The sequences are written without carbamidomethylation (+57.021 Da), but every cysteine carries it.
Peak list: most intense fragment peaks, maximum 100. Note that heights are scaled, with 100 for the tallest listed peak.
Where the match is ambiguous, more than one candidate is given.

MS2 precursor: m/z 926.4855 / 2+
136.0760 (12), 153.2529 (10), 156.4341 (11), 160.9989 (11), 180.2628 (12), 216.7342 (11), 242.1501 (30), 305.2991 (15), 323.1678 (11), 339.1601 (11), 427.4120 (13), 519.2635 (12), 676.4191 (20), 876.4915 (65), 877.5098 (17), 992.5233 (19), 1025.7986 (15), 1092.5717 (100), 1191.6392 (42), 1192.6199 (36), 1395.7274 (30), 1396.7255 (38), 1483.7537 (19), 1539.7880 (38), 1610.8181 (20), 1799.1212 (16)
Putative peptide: AGLAGSGFVTDAQ(+0.98)VLAFAR
Match confidence: probable, 90%
Not ruled out: none found
Formula: C83H130N22O26
Calculated monoisotopic mass: 1850.9527 Da
Observed mass: 1850.956 Da
Order taken from the database: A1-L3, G5-S6, G7-F8, T10-D11, A12-Q13, V14-R19
Peak annotations: 242.1501 -> b3, 676.4191 -> y6, 876.4915 -> y8, 1092.5717 -> y10, 1191.6392 -> y11, 1395.7274 -> y13, 1396.7255 -> y13 13C, 1539.7880 -> y15, 1610.8181 -> y16

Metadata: Proteins were digested with trypsin. Run on Q Exactive, fragmented with HCD.